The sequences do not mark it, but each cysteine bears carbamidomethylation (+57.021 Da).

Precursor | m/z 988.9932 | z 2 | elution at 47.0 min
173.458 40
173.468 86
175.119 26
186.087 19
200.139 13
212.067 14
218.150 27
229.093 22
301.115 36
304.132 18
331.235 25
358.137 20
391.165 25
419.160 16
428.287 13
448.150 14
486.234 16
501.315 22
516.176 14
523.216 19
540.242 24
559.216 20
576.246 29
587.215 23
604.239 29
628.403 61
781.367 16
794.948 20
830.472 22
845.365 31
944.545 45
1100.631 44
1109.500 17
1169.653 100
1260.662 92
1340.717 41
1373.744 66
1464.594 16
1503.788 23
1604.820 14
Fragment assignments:
m/z 186.087: b(2)+
m/z 200.139: y(2)-H2O+
m/z 218.150: y(2)+
m/z 301.115: b(3)+
m/z 304.132: int(M[+15.9949]GV)
m/z 331.235: y(3)+
m/z 419.160: int(DM[+15.9949]GV)
m/z 448.150: b(4)+
m/z 540.242: b(6)-CH4SO+
m/z 576.246: a(6)+
m/z 587.215: b(6)-NH3+
m/z 604.239: b(6)+
m/z 628.403: y(6)+
m/z 944.545: y(9)+
m/z 1100.631: y(11)+
m/z 1260.662: y(12)+
m/z 1373.744: y(13)+
Peptide matches:
1) ANDM[+15.9949]GVICGVTTNPSLIAK (99%)
Mods: oxidation on M4
Calculated monoisotopic mass: 1975.9707 Da
Mass error: +0.6 ppm
Bond coverage: 10 of 18
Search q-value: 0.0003
Precursor neutral mass: 1975.972 Da
Order taken from the database: A1-N2, G5-V6, G9-V10, T11-N13, P14-L16, A18-K19

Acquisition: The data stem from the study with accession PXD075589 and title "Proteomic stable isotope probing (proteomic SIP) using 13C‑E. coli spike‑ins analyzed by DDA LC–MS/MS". Conditions of this sample: organism: mouse gut microbiome with Escherichia coli spike-in; material: feces peptides spiked with E. coli peptides; treatment: 13C-labeled E. coli peptide spike-in; dose: 2 atom% 13C. The peptides result from digestion with trypsin. Acquisition details: instrument Orbitrap Fusion, fragmentation HCD.